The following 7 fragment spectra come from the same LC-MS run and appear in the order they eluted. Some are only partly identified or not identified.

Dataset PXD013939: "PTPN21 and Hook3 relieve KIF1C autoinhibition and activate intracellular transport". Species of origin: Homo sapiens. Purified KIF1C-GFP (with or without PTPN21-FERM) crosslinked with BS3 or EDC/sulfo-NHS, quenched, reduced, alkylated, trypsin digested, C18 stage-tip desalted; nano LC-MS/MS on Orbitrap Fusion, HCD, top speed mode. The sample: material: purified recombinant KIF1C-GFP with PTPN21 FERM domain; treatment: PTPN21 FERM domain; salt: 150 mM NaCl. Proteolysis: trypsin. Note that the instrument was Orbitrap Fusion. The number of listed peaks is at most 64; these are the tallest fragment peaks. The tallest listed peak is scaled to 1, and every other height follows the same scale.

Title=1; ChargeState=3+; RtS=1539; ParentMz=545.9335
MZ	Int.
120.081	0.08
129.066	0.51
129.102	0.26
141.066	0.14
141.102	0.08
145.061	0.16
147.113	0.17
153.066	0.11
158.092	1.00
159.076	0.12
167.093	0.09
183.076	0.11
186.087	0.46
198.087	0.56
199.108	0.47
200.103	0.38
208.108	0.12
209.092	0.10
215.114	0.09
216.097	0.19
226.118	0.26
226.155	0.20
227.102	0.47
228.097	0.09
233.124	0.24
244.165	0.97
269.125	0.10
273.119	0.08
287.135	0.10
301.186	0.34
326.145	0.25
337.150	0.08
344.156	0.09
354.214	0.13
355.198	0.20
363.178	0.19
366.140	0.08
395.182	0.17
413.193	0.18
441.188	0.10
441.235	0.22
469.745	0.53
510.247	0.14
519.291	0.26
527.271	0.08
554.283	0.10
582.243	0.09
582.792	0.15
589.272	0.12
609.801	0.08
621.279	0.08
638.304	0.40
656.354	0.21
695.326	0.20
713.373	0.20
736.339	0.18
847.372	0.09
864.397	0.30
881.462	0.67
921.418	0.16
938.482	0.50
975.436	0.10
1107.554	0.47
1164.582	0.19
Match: GAGSAQPEPQH[Carbamidomethyl]FQPK (likely, 65%); else GAGSAQPE[Carbamidomethyl]PQHFQPK (long shot, 10%)
The fragments leave the site open.
Annotation (best match): 120.081 = imm F, 129.066 = b2, 129.102 = y1-H2O, 141.066 = int(SA-H2O), 145.061 = int(GS), 147.113 = y1, 158.092 = a3, 159.076 = int(SA), 186.087 = b3, 198.087 = int(AGS-H2O), 199.108 = int(PE-CO), 200.103 = int(AQ), 209.092 = int(PE-H2O), 216.097 = int(AGS), 226.118 = int(QP), 226.155 = y2-H2O, 227.102 = int(PE), 244.165 = y2, 269.125 = int(SAQ-H2O), 273.119 = b4, 287.135 = int(SAQ), 326.145 = b5-H2O, 344.156 = b5, 354.214 = y3-H2O, 355.198 = y3-NH3, 469.745 = y7²⁺, 519.291 = y4, 582.792 = y9²⁺, 638.304 = y10-NH3²⁺, 695.326 = int(PQH[Carbamidomethyl]FQ), 713.373 = y5, 736.339 = b14-H2O²⁺, 938.482 = y7, 1164.582 = y9

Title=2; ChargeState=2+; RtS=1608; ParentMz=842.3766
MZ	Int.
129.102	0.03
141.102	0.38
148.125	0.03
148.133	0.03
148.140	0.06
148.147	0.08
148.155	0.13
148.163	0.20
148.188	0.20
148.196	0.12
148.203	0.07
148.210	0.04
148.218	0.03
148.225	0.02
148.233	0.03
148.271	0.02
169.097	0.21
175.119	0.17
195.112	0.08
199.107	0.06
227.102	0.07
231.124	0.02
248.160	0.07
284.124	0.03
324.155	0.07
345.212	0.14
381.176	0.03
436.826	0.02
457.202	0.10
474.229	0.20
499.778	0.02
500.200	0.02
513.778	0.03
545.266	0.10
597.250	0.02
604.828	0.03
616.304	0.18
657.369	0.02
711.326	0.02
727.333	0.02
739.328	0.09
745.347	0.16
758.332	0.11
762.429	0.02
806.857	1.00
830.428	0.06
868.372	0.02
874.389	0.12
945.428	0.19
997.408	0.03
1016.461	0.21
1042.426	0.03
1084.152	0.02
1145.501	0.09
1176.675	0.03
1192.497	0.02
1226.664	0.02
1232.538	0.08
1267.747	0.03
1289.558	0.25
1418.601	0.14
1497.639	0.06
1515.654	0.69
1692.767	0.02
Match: APPEGSEAAEEAAPSDR (near certain, 99%)
PTMs: none
From protein: Kinesin-like protein KIF1C (KIF1C, O43896)
Annotation: 141.102 = a2, 169.097 = b2, 175.119 = y1, 195.112 = int(PP), 199.107 = int(PE-CO), 227.102 = int(PE), 284.124 = int(PEG), 324.155 = int(PPE), 381.176 = int(PPEG), 457.202 = y4-NH3, 474.229 = y4, 500.200 = int(PEGSE), 545.266 = y5, 597.250 = int(PPEGSE), 616.304 = y6, 711.326 = a8, 727.333 = y7-H2O, 739.328 = b8, 745.347 = y7, 758.332 = y15²⁺, 806.857 = y16²⁺, 874.389 = y8, 945.428 = y9, 1016.461 = y10, 1145.501 = y11, 1232.538 = y12, 1289.558 = y13, 1418.601 = y14, 1497.639 = y15-H2O, 1515.654 = y15

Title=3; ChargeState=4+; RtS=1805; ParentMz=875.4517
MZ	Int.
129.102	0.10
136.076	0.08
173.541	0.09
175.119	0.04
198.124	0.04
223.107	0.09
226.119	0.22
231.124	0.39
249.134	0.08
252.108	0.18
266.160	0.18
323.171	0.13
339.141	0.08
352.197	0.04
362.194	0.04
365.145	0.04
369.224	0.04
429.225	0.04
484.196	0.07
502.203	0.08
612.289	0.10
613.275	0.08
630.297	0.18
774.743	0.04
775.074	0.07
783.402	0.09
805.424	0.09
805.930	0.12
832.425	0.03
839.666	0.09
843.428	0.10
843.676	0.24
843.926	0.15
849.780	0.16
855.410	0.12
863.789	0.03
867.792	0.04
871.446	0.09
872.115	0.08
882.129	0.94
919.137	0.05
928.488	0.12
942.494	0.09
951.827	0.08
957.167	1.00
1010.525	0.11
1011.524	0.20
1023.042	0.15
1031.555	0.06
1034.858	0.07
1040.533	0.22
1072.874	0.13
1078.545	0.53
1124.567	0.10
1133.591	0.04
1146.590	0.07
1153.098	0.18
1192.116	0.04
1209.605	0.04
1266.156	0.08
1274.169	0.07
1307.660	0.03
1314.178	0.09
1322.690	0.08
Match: KHNSYPQPPQPYPAQRPPGPR[Methyl]YPPYTTPPR (long shot, 35%)
Annotation: 136.076 = imm Y, 175.119 = y1, 198.124 = int(PQ-CO), 226.119 = int(PQ), 249.134 = b2-NH3, 252.108 = int(HN), 266.160 = b2, 323.171 = int(PQP), 339.141 = int(HNS), 352.197 = y3-NH3, 362.194 = b3-H2O, 365.145 = int(NSY), 369.224 = y3, 502.203 = int(HNSY), 612.289 = b5-H2O, 613.275 = b5-NH3, 630.297 = b5, 774.743 = y20³⁺, 775.074 = y20³⁺ M+1, 805.424 = y14²⁺, 805.930 = y14²⁺ M+1, 843.428 = y29⁴⁺, 843.676 = y29⁴⁺ M+1, 843.926 = y29⁴⁺ M+2, 849.780 = y22³⁺, 855.410 = b7, 882.129 = y23³⁺, 928.488 = y8, 957.167 = y25³⁺, 1011.524 = y26³⁺, 1023.042 = y18-NH3²⁺, 1031.555 = y18²⁺, 1040.533 = y27³⁺, 1078.545 = y28³⁺, 1153.098 = y20-NH3²⁺, 1274.169 = y22²⁺, 1314.178 = y23-NH3²⁺, 1322.690 = y23²⁺

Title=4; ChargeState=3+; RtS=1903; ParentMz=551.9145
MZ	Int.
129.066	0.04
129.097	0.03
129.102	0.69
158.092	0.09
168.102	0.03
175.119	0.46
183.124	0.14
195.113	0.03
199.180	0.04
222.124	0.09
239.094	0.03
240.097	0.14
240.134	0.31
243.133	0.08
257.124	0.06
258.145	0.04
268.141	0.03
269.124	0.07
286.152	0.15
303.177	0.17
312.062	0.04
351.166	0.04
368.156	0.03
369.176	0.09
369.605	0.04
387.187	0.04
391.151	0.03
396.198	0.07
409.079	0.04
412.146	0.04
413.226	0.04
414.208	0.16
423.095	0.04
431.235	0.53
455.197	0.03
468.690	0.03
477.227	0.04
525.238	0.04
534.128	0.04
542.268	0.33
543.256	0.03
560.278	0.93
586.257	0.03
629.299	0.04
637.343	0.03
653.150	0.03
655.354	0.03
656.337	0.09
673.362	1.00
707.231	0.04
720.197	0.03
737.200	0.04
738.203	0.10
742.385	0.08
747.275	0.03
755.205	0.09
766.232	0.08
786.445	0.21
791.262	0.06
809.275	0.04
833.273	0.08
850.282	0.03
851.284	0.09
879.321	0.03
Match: EKEEADLLLEQQR + an iron(III) ion in place of three protons (+52.911 Da) (site open) (very likely, 90%)
Annotation: 158.092 = y1-NH3, 175.119 = y1, 240.134 = b2-H2O, 243.133 = int(LE), 257.124 = int(QQ), 258.145 = b2, 286.152 = y2-NH3, 303.177 = y2, 369.176 = b3-H2O, 387.187 = b3, 413.226 = y3-H2O, 414.208 = y3-NH3, 431.235 = y3, 542.268 = y4-H2O, 543.256 = y4-NH3, 560.278 = y4, 655.354 = y5-H2O, 656.337 = y5-NH3, 673.362 = y5, 737.200 = b6-H2O, 755.205 = b6, 786.445 = y6, 850.282 = b7-H2O

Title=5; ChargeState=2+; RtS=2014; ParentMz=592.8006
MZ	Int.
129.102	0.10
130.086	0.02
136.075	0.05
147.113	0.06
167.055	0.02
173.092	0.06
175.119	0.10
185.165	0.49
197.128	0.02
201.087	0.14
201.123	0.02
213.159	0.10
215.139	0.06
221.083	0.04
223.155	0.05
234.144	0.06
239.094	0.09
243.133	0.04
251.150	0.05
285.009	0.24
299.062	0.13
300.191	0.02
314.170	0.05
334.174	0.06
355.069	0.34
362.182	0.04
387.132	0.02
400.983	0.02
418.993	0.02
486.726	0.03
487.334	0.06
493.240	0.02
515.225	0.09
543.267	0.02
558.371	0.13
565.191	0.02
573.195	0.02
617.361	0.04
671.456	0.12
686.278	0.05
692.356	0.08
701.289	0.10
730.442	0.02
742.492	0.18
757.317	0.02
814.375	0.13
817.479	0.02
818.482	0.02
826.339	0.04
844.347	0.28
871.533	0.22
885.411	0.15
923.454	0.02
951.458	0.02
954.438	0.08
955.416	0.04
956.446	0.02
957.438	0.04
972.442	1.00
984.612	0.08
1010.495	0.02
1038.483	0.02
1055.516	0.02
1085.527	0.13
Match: VISALADMQSK, carrying a sodium ion in place of a proton (+21.982 Da) at an undetermined site (very likely, 90%)
From protein: Kinesin-like protein KIF1C (KIF1C, O43896)
Annotation: 129.102 = y1-H2O, 130.086 = y1-NH3, 147.113 = y1, 185.165 = a2, 201.123 = int(IS), 213.159 = b2, 234.144 = y2, 300.191 = b3, 486.726 = y9²⁺, 493.240 = y4, 543.267 = y10²⁺, 692.356 = b7, 701.289 = y6, 814.375 = y7, 885.411 = y8, 951.458 = b9, 954.438 = y9-H2O, 955.416 = y9-NH3, 972.442 = y9, 1010.495 = a10, 1038.483 = b10, 1085.527 = y10

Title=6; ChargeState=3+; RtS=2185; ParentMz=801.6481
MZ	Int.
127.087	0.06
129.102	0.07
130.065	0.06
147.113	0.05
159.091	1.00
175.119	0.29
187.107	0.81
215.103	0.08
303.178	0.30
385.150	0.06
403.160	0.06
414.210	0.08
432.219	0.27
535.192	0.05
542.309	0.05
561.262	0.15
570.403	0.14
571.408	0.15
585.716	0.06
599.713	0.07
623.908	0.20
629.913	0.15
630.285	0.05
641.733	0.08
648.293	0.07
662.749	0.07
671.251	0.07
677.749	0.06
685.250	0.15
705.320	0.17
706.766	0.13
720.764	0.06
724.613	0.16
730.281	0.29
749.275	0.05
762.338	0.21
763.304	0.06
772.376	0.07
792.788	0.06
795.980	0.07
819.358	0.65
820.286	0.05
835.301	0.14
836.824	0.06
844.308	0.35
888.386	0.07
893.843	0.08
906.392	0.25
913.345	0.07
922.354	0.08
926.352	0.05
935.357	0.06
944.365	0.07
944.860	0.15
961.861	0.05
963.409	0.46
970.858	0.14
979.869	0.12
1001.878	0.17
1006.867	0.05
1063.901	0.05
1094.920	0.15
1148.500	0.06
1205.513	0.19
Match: DVWDTVGEEEGGGAGSGGGSEEGAR with a calcium ion in place of two protons (+37.947 Da); the site is not settled (very likely, 90%)
From protein: Kinesin-like protein KIF1C (KIF1C, O43896)
Annotation: 159.091 = imm W, 175.119 = y1, 187.107 = a2, 215.103 = b2, 303.178 = y3, 385.150 = int(WDT-H2O), 403.160 = int(WDT), 414.210 = y4-H2O, 432.219 = y4, 561.262 = y5, 630.285 = y6-H2O, 648.293 = y6, 705.320 = y7, 730.281 = y23³⁺, 762.338 = y8, 763.304 = y24³⁺, 819.358 = y9, 835.301 = y19-H2O²⁺, 844.308 = y19²⁺, 888.386 = y10-H2O, 893.843 = y20²⁺, 906.392 = y10, 935.357 = y21-H2O²⁺, 944.365 = y21²⁺, 944.860 = y21²⁺ M+1, 963.409 = y11, 1001.878 = y22²⁺, 1094.920 = y23²⁺, 1148.500 = y14, 1205.513 = y15

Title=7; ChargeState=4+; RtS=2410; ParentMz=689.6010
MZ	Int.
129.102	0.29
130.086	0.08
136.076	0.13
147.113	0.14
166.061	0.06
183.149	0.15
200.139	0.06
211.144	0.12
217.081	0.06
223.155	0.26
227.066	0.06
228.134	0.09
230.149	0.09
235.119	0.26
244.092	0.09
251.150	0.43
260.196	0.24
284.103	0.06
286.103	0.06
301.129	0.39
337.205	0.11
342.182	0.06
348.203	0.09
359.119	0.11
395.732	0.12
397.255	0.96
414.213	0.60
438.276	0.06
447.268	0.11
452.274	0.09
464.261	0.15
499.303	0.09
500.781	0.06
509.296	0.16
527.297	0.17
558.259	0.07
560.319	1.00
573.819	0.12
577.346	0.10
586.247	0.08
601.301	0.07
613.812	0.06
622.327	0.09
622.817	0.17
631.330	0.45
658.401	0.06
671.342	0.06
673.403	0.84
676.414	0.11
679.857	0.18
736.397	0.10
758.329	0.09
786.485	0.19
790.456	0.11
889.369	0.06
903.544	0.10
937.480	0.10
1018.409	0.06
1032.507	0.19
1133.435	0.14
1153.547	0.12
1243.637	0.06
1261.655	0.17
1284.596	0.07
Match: KTPHLVNLNEDPLMSEC[Trioxidation]LLYHIK (very likely, 90%)
PTMs: trioxidation on C17
From protein: Kinesin-like protein KIF1C (KIF1C, O43896)
Annotation: 129.102 = y1-H2O, 130.086 = y1-NH3, 136.076 = imm Y, 147.113 = y1, 183.149 = int(PL-CO), 200.139 = int(NL-CO), 211.144 = int(PL), 217.081 = int(SE), 223.155 = int(HL-CO), 228.134 = int(NL), 230.149 = b2, 235.119 = int(PH), 244.092 = int(NE), 251.150 = int(HL), 260.196 = y2, 301.129 = int(YH), 337.205 = y5²⁺, 342.182 = int(PLM), 348.203 = int(PHL), 359.119 = int(NED), 395.732 = b7²⁺, 397.255 = y3, 414.213 = int(LYH), 447.268 = int(PHLV), 452.274 = b8²⁺, 464.261 = b4, 500.781 = b9-NH3²⁺, 509.296 = b9²⁺, 527.297 = int(LLYH), 558.259 = int(PLMSE), 560.319 = y4, 573.819 = b10²⁺, 577.346 = b5, 622.327 = b11-H2O²⁺, 622.817 = b11-NH3²⁺, 631.330 = b11²⁺, 658.401 = b6-H2O, 671.342 = b12-NH3²⁺, 673.403 = y5, 676.414 = b6, 679.857 = b12²⁺, 736.397 = b13²⁺, 786.485 = y6, 790.456 = b7, 903.544 = b8, 937.480 = y7, 1153.547 = y9, 1243.637 = b11-H2O, 1261.655 = b11, 1284.596 = y10